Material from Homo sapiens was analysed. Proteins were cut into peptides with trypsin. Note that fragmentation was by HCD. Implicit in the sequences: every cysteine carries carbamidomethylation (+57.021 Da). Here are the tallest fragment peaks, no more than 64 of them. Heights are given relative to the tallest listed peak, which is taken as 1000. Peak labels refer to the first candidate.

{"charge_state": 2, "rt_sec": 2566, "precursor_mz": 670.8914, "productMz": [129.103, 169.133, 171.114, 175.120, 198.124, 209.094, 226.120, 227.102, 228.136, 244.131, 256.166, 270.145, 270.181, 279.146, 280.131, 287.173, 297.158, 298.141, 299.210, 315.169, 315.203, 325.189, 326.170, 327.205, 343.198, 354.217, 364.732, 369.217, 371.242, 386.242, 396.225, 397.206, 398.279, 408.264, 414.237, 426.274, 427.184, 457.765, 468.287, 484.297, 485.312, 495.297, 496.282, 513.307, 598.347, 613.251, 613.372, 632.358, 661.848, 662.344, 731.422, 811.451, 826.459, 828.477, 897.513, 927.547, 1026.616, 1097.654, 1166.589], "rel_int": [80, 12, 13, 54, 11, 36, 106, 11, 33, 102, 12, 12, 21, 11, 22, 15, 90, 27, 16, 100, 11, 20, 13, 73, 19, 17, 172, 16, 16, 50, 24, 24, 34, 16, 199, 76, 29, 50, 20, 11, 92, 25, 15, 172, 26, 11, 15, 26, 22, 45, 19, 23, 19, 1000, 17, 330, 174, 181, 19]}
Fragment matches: AV internal at 171.114 | y1 at 175.120 | b2-H2O at 226.120 | b2-NH3 at 227.102 | b2 at 244.131 | AVV internal at 270.181 | a3 at 287.173 | b3-H2O at 297.158 | b3-NH3 at 298.141 | KAV internal at 299.210 | b3 at 315.169 | y3-NH3 at 354.217 | y3 at 371.242 | a4 at 386.242 | b4-H2O at 396.225 | b4-NH3 at 397.206 | KAVV internal at 398.279 | b4 at 414.237 | a5 at 485.312 | b5-H2O at 495.297 | b5-NH3 at 496.282 | b5 at 513.307 | y11(2+) at 613.372 | y5 at 632.358 | y6 at 731.422 | y7-NH3 at 811.451 | y7 at 828.477 | y8 at 927.547 | y9 at 1026.616 | y10 at 1097.654
What it could be:
1) DKAVVPVFNPVR | 0.99
Modified residues: none
Elemental formula: C62H101N17O16
Calculated mass: 1339.7612 Da
Explained intensity: 77%
Source protein: PiggyBac transposable element-derived protein 1 (PGBD1, Q96JS3)
Neutral mass: 1339.768 Da
Order not fixed by the main ion series: F8-N9, P10-V11